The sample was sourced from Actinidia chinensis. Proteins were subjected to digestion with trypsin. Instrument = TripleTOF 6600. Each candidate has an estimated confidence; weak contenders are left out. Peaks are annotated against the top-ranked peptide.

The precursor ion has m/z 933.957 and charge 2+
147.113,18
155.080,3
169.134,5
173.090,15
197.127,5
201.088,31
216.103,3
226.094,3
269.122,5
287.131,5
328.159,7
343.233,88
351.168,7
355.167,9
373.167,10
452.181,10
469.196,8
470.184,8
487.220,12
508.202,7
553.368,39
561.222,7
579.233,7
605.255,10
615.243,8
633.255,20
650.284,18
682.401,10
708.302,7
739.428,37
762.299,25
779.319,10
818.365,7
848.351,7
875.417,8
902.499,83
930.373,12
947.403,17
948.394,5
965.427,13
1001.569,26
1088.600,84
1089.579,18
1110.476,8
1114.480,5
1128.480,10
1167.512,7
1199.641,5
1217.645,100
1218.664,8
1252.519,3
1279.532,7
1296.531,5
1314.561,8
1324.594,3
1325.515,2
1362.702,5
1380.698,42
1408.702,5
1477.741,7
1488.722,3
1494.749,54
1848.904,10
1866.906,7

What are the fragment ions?
147.113 (y_1+ +K), 343.233 (y_3+ +PV), 553.368 (y_5+ +PI), 682.401 (y_6+ +E), 739.428 (y_7+ +G), 902.499 (y_8+ +Y), 1001.569 (y_9+ +V), 1088.600 (y_10+ +S), 1217.645 (y_11+ +E), 1380.698 (y_12+ +Y), 1494.749 (y_13+ +N), 201.088 (b_2+ +AE), 373.167 (b_4+ +AT), 487.220 (b_5+ +N), 650.284 (b_6+ +Y), 779.319 (b_7+ +E), 965.427 (b_9+ +SV), 1128.480 (b_10+ +Y), 1314.561 (b_12+ +GE), 1199.641 (y_11-H2O+), 1362.702 (y_12-H2O+), 1477.741 (y_13-NH3+), 355.167 (b_4-H2O+), 469.196 (b_5-H2O+), 470.184 (b_5-NH3+), 633.255 (b_6-NH3+), 762.299 (b_7-NH3+), 848.351 (b_8-H2O+), 947.403 (b_9-H2O+), 948.394 (b_9-NH3+), 1110.476 (b_10-H2O+), 1167.512 (b_11-H2O+), 1296.531 (b_12-H2O+), 173.090 (a_2+), 1866.906 (parent+), 169.134 (int PV-CO), 197.127 (int PV), 508.202 (int TNYE)

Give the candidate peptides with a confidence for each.
AEATNYESVYGEPIPVK (confident, 99%)

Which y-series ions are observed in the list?
y1, y3, y5, y6, y7, y8, y9, y10, y11, y12 and y13.

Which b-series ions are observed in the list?
b2, b4, b5, b6, b7, b9, b10 and b12.